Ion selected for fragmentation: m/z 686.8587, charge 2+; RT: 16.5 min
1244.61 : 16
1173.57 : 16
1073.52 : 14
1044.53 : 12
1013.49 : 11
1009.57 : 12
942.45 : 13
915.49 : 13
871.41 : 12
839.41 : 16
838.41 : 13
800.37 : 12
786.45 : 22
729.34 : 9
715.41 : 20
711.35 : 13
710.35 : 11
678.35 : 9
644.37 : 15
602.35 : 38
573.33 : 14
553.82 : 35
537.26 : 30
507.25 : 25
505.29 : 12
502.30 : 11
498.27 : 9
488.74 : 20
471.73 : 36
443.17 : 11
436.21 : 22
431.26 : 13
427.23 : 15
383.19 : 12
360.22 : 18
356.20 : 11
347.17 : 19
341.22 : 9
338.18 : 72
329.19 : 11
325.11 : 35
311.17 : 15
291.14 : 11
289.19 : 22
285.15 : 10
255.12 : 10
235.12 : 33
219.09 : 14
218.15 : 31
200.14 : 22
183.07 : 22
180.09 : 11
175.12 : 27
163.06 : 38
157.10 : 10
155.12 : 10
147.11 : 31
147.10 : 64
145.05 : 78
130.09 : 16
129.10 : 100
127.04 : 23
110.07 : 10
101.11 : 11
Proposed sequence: KAEEEAAAAAAAAAK [99%]
Mods: none
Chemical formula: C57H97N17O22
Calculated monoisotopic mass: 1371.6994 Da
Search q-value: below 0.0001
Organism: Chlamydomonas reinhardtii
Residues the ladder does not order: none
Fragment matches:
1244.61 : 16 <y14>
1173.57 : 16 <y13>
1073.52 : 14 <unassigned>
1044.53 : 12 <y12>
1013.49 : 11 <b11>
1009.57 : 12 <unassigned>
942.45 : 13 <b10>
915.49 : 13 <y11>
871.41 : 12 <b9>
839.41 : 16 <unassigned>
838.41 : 13 <unassigned>
800.37 : 12 <b8>
786.45 : 22 <y10>
729.34 : 9 <b7>
715.41 : 20 <y9>
711.35 : 13 <unassigned>
710.35 : 11 <unassigned>
678.35 : 9 <p-NH3++>
644.37 : 15 <y8>
602.35 : 38 <unassigned>
573.33 : 14 <y7>
553.82 : 35 <unassigned>
537.26 : 30 <unassigned>
507.25 : 25 <b11++>
505.29 : 12 <unassigned>
502.30 : 11 <y6>
498.27 : 9 <unassigned>
488.74 : 20 <unassigned>
471.73 : 36 <b10++>
443.17 : 11 <unassigned>
436.21 : 22 <b9++>
431.26 : 13 <y5>
427.23 : 15 <unassigned>
383.19 : 12 <unassigned>
360.22 : 18 <y4>
356.20 : 11 <unassigned>
347.17 : 19 <unassigned>
341.22 : 9 <unassigned>
338.18 : 72 <unassigned>
329.19 : 11 <b3>
325.11 : 35 <unassigned>
311.17 : 15 <b3-H2O>
291.14 : 11 <unassigned>
289.19 : 22 <y3>
285.15 : 10 <int AAAA>
255.12 : 10 <unassigned>
235.12 : 33 <unassigned>
219.09 : 14 <unassigned>
218.15 : 31 <y2>
200.14 : 22 <b2>
183.07 : 22 <unassigned>
180.09 : 11 <unassigned>
175.12 : 27 <unassigned>
163.06 : 38 <unassigned>
157.10 : 10 <unassigned>
155.12 : 10 <unassigned>
147.11 : 31 <y1>
147.10 : 64 <unassigned>
145.05 : 78 <unassigned>
130.09 : 16 <y1-NH3>
129.10 : 100 <y1-H2O>
127.04 : 23 <unassigned>
110.07 : 10 <unassigned>
101.11 : 11 <a1>

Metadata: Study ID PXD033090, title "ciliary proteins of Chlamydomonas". Sample origin: Chlamydomonas reinhardtii. Experimental condition: strain: 21gr (CC-1690, mt+); genotype: wild type; material: cilia. Digestion: trypsin. Which instrument and fragmentation? Q Exactive HF and HCD.